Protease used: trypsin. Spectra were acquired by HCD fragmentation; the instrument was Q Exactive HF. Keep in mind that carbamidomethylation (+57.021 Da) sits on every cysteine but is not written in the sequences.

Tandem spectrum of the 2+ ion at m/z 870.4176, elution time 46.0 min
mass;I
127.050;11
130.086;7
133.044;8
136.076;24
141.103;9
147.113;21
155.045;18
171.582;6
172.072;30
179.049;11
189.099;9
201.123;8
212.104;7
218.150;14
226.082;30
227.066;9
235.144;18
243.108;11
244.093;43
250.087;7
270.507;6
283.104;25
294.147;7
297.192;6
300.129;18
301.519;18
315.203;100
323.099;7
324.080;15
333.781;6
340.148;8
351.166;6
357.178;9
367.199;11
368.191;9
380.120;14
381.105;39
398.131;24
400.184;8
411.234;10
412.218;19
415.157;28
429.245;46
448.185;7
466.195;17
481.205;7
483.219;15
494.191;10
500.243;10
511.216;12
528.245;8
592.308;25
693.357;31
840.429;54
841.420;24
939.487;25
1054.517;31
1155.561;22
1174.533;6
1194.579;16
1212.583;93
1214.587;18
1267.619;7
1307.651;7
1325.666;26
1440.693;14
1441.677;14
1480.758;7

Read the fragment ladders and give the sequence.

Converting the precursor at m/z 870.4176 (2+) to neutral mass gives 1738.821 Da.

The y ions, taken from the C-terminus, build up from water plus a proton (19.018):
y1 147.113: +128.095 = K
y2 218.150: +71.037 = A
y3 315.203: +97.053 = P
y4 429.245: +114.042 = N
y5 592.308: +163.063 = Y
y6 693.357: +101.049 = T
y7 840.429: +147.072 = F
y8 939.487: +99.058 = V
y9 1054.517: +115.030 = D
y10 1155.561: +101.044 = T
y11 1212.583: +57.022 = G
y12 1325.666: +113.083 = L/I
y13 1440.693: +115.027 = D
What is left from the last y ion to MH+: 299.13 = an open gap

b ions: N-terminus first, starting mass one proton (1.007):
b2 172.072: +171.065 = a gap consistent with G + N
b3 300.129: +128.057 = Q
b4 415.157: +115.028 = D
b5 528.245: +113.088 = L/I

So far the sequence reads <171.065>QDLGTDVFTYNPAK, with masses in place of the unread parts. L stands for leucine or isoleucine, which have the same mass.

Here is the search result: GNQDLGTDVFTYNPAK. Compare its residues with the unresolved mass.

171.065 = GN (calculated 171.064)
Whole peptide: calculated 1738.816 Da, measured 1738.821.

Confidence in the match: confident, 99%
Fragment annotation: 130.086 [y1-NH3], 136.076 [imm. Y], 147.113 [y1], 155.045 [b2-NH3], 172.072 [b2], 201.123 [y2-NH3], 212.104 [int. NP], 218.150 [y2], 243.108 [int. NQ], 244.093 [int. QD], 283.104 [b3-NH3], 297.192 [y3-H2O], 300.129 [b3], 315.203 [y3], 357.178 [int. QDL], 398.131 [b4-NH3], 411.234 [y4-H2O], 412.218 [y4-NH3], 415.157 [b4], 429.245 [y4], 500.243 [a5], 511.216 [b5-NH3], 528.245 [b5], 592.308 [y5], 693.357 [y6], 840.429 [y7], 939.487 [y8], 1054.517 [y9], 1155.561 [y10], 1194.579 [y11-H2O], 1212.583 [y11], 1307.651 [y12-H2O], 1325.666 [y12], 1440.693 [y13]